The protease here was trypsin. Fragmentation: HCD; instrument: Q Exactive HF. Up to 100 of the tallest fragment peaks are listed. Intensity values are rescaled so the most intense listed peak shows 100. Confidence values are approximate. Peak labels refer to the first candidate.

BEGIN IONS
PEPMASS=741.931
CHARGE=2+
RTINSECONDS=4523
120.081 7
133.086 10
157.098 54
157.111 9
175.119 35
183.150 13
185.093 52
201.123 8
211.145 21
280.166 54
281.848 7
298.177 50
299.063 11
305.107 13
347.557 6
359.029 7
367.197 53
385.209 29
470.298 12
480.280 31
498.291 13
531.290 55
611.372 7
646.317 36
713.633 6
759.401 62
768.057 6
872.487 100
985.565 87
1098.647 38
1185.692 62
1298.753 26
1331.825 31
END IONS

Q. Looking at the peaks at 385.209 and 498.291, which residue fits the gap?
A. Here the gap is 113.082, a match for leucine or isoleucine (L/I) with its residue mass of 113.084.

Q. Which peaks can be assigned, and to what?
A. y1 +R = 175.119, y4 +NLE = 531.290, y5 +D = 646.317, y6 +I = 759.401, y7 +I = 872.487, y8 +L = 985.565, y9 +L = 1098.647, y10 +S = 1185.692, y11 +L = 1298.753, b2 +SP = 185.093, b3 +L = 298.177, b4 +S = 385.209, b5 +L = 498.291, b6 +L = 611.372, b3-H2O = 280.166, b4-H2O = 367.197, b5-H2O = 480.280, a2 = 157.098, a5 = 470.298, int. PL-CO = 183.150, int. LS = 201.123, int. PL = 211.145

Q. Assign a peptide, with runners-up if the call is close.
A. SPLSLLIIDNLER
ID confidence: 0.99
Alternative assignments: none close

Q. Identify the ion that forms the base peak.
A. That peak, m/z 872.487, is y7: the last 7 residues (IIDNLER), charge 1+.

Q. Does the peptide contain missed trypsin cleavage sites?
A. No site was missed.